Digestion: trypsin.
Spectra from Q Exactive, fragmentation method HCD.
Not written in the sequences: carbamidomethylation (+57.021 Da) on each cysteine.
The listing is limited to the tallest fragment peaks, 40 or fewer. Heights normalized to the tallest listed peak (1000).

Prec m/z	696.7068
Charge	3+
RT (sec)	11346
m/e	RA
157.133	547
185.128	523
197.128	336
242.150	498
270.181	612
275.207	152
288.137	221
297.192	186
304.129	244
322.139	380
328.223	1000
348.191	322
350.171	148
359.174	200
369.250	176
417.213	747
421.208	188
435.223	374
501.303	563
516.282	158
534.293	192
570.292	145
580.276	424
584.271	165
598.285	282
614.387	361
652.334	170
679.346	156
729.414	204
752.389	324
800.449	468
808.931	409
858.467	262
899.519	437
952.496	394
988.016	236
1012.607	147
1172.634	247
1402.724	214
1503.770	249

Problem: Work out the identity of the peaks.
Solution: 275.21 [y2], 501.30 [y4], 614.39 [y5], 729.41 [y6], 800.45 [y7], 899.52 [y8], 1012.61 [y9], 1172.63 [y10], 1402.72 [y12], 1503.77 [y13], 752.39 [y13^2], 808.93 [y14^2], 858.47 [y15^2], 952.50 [y17^2], 988.02 [y18^2], 185.13 [b2], 242.15 [b3], 157.13 [a2], 288.14 [int. GMV], 359.17 [int. AGMV]

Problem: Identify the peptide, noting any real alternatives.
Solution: IAGMVLTTECIVADLPEKK (near certain, 99%)

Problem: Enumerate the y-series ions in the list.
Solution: y2, y4, y5, y6, y7, y8, y9, y10, y12, y13, y14, y15, y17 and y18.

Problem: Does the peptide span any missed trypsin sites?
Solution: Missed cleavages: 1; C-terminal to K18.

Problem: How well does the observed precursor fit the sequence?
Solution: The computed m/z is 696.7075; the error is therefore -1.0 ppm.

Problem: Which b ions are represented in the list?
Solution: b2 and b3.